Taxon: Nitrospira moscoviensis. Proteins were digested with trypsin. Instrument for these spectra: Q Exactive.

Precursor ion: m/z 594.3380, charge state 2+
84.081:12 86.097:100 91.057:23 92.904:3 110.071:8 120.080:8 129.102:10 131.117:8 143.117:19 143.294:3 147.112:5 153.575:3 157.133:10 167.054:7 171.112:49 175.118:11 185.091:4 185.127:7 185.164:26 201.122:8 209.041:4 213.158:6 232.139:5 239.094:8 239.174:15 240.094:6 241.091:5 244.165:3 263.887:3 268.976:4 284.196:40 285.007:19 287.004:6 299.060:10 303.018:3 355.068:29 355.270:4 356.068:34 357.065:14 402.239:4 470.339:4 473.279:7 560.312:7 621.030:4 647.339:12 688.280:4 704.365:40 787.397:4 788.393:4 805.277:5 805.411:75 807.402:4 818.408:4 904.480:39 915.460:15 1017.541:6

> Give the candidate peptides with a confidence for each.
VAIVTGSSAGIGR (near certain, 99%)

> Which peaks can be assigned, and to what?
175.118 y1 +R, 232.139 y2 +G, 402.239 y4 +GI, 473.279 y5 +A, 560.312 y6 +S, 647.339 y7 +S, 704.365 y8 +G, 805.411 y9 +T, 904.480 y10 +V, 171.112 b2 +VA, 284.196 b3 +I, 787.397 y9-H2O, 143.117 a2, 157.133 internal AI-CO, 185.127 internal AI, 185.164 internal IV-CO, 201.122 internal VT, 213.158 internal IV, 86.097 imm. L/I

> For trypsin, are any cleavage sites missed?
There are none.

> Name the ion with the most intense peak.
At m/z 86.097 the ion is imm. L/I, which denotes the immonium ion of leucine or isoleucine.

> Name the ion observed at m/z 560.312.
m/z 560.312: y6, the last 6 residues (SAGIGR), charge 1+.